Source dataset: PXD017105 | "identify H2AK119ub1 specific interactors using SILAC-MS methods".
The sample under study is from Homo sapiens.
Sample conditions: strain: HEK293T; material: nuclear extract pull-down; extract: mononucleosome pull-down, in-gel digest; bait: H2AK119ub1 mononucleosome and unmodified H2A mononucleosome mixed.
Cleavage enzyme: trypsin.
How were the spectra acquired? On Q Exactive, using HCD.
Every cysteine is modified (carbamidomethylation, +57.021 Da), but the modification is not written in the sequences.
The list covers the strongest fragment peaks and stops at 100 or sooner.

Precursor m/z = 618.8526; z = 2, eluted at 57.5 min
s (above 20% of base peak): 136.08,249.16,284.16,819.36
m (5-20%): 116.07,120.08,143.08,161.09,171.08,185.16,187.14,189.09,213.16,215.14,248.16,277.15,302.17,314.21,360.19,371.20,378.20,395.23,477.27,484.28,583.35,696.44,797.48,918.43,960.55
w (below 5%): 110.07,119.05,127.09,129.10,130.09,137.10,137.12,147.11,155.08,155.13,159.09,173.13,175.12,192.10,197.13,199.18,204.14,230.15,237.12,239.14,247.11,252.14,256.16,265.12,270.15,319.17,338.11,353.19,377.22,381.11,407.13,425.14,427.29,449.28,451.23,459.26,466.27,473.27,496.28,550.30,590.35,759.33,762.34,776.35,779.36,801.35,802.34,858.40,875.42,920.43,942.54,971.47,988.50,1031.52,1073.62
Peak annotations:
155.13 → y1 +K[+8.0142]
270.15 → y2 +D
371.20 → y3 +T
484.28 → y4 +I
583.35 → y5 +V
696.44 → y6 +L
797.48 → y7 +T
960.55 → y8 +Y
277.15 → b2 +YL
137.12 → y1-18
252.14 → y2-18
353.19 → y3-18
466.27 → y4-18
942.54 → y8-18
249.16 → a2
185.16 → internal LV-28
187.14 → internal TL-28
197.13 → internal TL-18
213.16 → internal LV
215.14 → internal TL
237.12 → internal YT-28
247.11 → internal YT-18
265.12 → internal YT
314.21 → internal TLV
360.19 → internal LYT-18
378.20 → internal LYT
427.29 → internal TLVI
477.27 → internal YTLV
136.08 → imm(Y)
Sequence: YLYTLVITDK[+8.0142]
How sure: confident, 99%
Mass error: +1.1 ppm
Intensity explained: 58%
Bond coverage: 8 of 9
Protein: Large ribosomal subunit protein eL38 (RPL38, P63173)
Location: 41-50
Species: Homo sapiens
Order not shown by the fragments: Y1-L2